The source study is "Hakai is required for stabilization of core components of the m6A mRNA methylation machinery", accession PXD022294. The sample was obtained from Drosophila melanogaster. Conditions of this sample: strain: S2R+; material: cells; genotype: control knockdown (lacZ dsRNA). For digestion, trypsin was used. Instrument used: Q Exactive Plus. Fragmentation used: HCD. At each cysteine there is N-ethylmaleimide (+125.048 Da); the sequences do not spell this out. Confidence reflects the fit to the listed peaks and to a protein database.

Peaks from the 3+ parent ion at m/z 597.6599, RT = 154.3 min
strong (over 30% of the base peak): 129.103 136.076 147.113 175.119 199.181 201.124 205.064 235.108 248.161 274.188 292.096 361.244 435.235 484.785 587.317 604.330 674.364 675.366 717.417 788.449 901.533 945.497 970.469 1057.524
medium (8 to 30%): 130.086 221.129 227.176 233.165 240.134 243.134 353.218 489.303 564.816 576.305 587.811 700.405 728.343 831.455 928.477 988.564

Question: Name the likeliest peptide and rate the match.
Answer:
1. QKISFLENNLDQLTK: 99%

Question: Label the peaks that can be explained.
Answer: y5+ (604.330) | y1-H2O+ (129.103) | y1+ (147.113) | y8+ (945.497) | b9-NH3+ (1057.524) | y2+ (248.161) | y3+ (361.244) | b5-NH3+ (587.317) | y4+ (489.303) | y7+ (831.455) | b3-NH3+ (353.218) | y1-NH3+ (130.086) | b2-NH3+ (240.134) | y8-NH3+ (928.477) | b6-NH3+ (700.405)